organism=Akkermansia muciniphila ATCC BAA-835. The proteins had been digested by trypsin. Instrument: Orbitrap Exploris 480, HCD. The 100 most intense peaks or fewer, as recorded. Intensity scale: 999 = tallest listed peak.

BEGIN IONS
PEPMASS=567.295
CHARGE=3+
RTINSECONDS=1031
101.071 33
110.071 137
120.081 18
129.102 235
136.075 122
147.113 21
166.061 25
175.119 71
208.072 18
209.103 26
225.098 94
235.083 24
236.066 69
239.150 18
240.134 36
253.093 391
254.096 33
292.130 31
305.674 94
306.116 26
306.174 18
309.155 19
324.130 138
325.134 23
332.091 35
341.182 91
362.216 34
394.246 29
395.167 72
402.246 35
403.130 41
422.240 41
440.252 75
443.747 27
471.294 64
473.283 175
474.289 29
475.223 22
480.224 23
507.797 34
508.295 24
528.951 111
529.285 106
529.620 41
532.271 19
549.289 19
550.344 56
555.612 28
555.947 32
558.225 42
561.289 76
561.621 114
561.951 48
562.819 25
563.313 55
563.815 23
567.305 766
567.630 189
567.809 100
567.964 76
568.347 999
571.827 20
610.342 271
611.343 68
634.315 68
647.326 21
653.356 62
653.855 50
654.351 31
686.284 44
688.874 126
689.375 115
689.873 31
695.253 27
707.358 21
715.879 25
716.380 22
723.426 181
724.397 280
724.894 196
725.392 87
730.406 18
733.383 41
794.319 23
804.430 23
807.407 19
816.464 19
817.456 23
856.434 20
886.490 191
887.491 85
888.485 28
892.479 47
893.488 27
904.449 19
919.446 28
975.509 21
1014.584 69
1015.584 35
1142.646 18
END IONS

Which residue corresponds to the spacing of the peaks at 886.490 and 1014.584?
Gap: 128.094 | Match: lysine (K) | Residue mass: 128.095

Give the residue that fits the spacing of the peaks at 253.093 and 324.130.
The two peaks differ by 71.037; this matches alanine (A), residue mass 71.037.

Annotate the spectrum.
175.12 = y1, 402.25 = y3, 473.28 = y4, 610.34 = y5, 305.67 = y5(2+), 723.43 = y6, 362.22 = y6(2+), 886.49 = y7, 443.75 = y7(2+), 1014.58 = y8, 507.80 = y8(2+), 1142.65 = y9, 571.83 = y9(2+), 653.36 = y10(2+), 688.87 = y11(2+), 724.40 = y12(2+), 528.95 = y13(3+), 253.09 = b2, 324.13 = b3, 395.17 = b4, 558.23 = b5, 686.28 = b6, 563.31 = y9-17(2+), 715.88 = y12-17(2+), 235.08 = b2-18, 480.22 = b8-18(2+), 225.10 = a2, 561.29 = parent-18(3+), 561.62 = parent-17(3+), 209.10 = internal HA, 292.13 = internal YQ, 101.07 = immonium Q, 110.07 = immonium H, 136.08 = immonium Y, 254.10 = b2 13C, 306.17 = y5(2+) 13C, 325.13 = b3 13C, 474.29 = y4 13C, 508.30 = y8(2+) 13C, 529.29 = y13(3+) 13C, 529.62 = y13(3+) 13C2, 561.95 = parent-17(3+) 13C, 563.82 = y9-17(2+) 13C, 611.34 = y5 13C, 653.86 = y10(2+) 13C, 689.38 = y11(2+) 13C, 689.87 = y11(2+) 13C2, 716.38 = y12-17(2+) 13C, 724.89 = y12(2+) 13C, 725.39 = y12(2+) 13C2, 887.49 = y7 13C, 1015.58 = y8 13C

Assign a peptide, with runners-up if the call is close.
DHAAYQKYLHAQVR, probability 0.99